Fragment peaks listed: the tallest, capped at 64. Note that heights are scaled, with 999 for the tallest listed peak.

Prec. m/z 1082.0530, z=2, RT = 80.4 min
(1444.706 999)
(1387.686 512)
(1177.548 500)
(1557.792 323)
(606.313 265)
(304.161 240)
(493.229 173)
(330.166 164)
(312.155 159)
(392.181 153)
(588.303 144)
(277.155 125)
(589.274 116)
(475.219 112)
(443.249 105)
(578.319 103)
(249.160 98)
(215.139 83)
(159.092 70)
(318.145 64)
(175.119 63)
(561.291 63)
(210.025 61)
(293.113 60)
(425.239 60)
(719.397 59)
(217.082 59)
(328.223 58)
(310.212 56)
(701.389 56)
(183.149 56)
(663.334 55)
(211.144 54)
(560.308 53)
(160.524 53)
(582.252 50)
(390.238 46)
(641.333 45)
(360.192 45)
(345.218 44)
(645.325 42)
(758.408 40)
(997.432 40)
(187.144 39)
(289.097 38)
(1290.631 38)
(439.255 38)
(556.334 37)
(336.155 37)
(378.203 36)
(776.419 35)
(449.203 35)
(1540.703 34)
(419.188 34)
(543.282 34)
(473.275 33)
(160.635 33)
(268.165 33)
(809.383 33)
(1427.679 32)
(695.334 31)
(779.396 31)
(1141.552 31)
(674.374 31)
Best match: YLDTLIGPLPGAQEIYDER (confidence 99%)
Modifications: none; Chemical formula: C98H151N23O32; Precursor mass error: +0.9 ppm
Annotation:
* 175.119 = y1+
* 304.161 = y2+
* 419.188 = y3+
* 582.252 = y4+
* 695.334 = y5+
* 1177.548 = y10+
* 589.274 = y10++
* 1290.631 = y11+
* 1387.686 = y12+
* 1444.706 = y13+
* 1557.792 = y14+
* 779.396 = y14++
* 277.155 = b2+
* 392.181 = b3+
* 493.229 = b4+
* 606.313 = b5+
* 719.397 = b6+
* 776.419 = b7+
* 1427.679 = y13-NH3+
* 475.219 = b4-H2O+
* 588.303 = b5-H2O+
* 701.389 = b6-H2O+
* 758.408 = b7-H2O+
* 249.160 = a2+
* 578.319 = a5+
* 183.149 = int. PL-CO
* 187.144 = int. TL-CO
* 211.144 = int. PL
* 215.139 = int. TL
* 217.082 = int. DT
* 268.165 = int. IGP
* 310.212 = int. TLI-H2O
* 312.155 = int. LDT-H2O
* 328.223 = int. TLI
* 330.166 = int. LDT
* 443.249 = int. LDTL

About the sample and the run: The sample was prepared from Porites lobata. Reciprocal transplant experiment with lobe coral colonies from a polluted nearshore site and a less polluted offshore site, testing whether the populations are locally adapted. Fragments of three colonies per population were back- or cross-transplanted for 30 days (4 origin-by-site treatments) and the coral host proteome was compared. Sample details: material: coral fragment; extract: host S9 post-mitochondrial protein fraction, tryptic digest. Proteolysis was carried out with trypsin. Recorded with HCD fragmentation (instrument: Q Exactive).